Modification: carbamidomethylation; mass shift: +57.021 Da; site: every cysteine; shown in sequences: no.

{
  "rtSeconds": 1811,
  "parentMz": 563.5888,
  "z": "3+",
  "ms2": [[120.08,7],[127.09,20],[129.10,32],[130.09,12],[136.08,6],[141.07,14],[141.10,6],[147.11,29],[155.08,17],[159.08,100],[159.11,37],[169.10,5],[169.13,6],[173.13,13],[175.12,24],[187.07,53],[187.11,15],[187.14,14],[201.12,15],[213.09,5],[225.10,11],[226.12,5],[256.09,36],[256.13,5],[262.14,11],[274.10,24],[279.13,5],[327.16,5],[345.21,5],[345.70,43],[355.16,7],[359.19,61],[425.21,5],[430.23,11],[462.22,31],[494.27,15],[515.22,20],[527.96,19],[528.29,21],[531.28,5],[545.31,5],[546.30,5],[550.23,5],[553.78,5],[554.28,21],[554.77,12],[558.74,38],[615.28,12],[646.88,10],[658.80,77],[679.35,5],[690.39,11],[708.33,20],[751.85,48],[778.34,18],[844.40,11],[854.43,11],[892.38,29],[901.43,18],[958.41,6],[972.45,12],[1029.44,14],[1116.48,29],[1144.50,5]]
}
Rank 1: N[Deamidated]ASVSISHNSCTAPDK
Certainty: 99%
Chemical formula: C67H109N21O28S
Monoisotopic mass: 1687.7472 Da
Mass error: -1.5 ppm
Cleavages seen: 13 of 15
Species: Homo sapiens
Precursor neutral mass: 1687.745 Da
Order not shown by the fragments: N1-A2, S10-C11
Peak assignments: y1-H2O (129.10) | y1-NH3 (130.09) | int AP-CO (141.10) | y1 (147.11) | a2 (159.08) | int SV-CO (159.11) | int AP (169.10) | int SI-CO (173.13) | b2 (187.07) | int SV (187.11) | int SI (201.12) | int PD (213.09) | int SH (225.10) | b3-H2O (256.09) | y2 (262.14) | b3 (274.10) | b4-H2O (355.16) | y3 (359.19) | int SISH (425.21) | y4 (430.23) | y9++ (515.22) | y5 (531.28) | y10-NH3++ (550.23) | y10++ (558.74) | y11++ (615.28) | y12++ (658.80) | y13++ (708.33) | y14++ (751.85) | y7 (778.34) | y8 (892.38) | y9 (1029.44) | y10 (1116.48)

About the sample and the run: Biological source: Homo sapiens. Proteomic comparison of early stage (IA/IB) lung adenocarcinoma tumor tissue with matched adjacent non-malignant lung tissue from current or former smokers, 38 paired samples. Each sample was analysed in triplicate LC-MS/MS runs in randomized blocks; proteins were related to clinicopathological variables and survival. Conditions of this sample: material: lung tissue; clinical group: adjacent non-malignant lung tissue; method: nanoLC-MS/MS, Q Exactive Plus, data-dependent, label-free. The enzyme used for digestion was trypsin. The experiment used HCD for fragmentation.